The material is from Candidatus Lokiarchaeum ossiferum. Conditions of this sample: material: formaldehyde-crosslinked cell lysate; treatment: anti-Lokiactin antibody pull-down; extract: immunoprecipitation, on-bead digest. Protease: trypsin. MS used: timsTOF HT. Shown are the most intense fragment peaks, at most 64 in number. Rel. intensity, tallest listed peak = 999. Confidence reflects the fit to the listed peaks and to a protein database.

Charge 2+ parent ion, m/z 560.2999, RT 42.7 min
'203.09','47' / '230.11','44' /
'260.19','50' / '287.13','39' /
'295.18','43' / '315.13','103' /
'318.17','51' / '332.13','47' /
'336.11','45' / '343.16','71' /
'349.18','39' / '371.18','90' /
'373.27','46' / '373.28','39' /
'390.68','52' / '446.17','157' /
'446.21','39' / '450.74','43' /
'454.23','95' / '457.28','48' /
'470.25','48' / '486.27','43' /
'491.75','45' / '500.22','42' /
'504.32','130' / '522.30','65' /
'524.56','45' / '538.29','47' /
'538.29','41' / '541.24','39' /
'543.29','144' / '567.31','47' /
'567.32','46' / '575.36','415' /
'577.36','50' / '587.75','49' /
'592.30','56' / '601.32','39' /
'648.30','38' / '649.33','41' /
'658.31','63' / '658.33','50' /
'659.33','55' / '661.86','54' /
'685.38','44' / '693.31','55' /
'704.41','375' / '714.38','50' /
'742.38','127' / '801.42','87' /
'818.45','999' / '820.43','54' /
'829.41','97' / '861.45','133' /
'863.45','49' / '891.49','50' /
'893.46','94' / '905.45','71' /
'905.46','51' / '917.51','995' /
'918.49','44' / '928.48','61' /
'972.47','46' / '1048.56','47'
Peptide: AMVNEAMLLK (very high, 99%)
Calculated mass: 1118.5828 Da
Share of listed intensity explained: 53%
Bonds covered: 8 of 9
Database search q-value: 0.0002
Taxon: Candidatus Lokiarchaeum
Order taken from the database: L9-K10
Fragment annotation: y7+ = 818.45; y8+ = 917.51; y5+ = 575.36; y6+ = 704.41; NEAM internal = 446.17; y4+ = 504.32; y7-NH3+ = 801.42; y2+ = 260.19; y9+ = 1048.56; b2+ = 203.09; y8-NH3++ = 450.74; y3+ = 373.28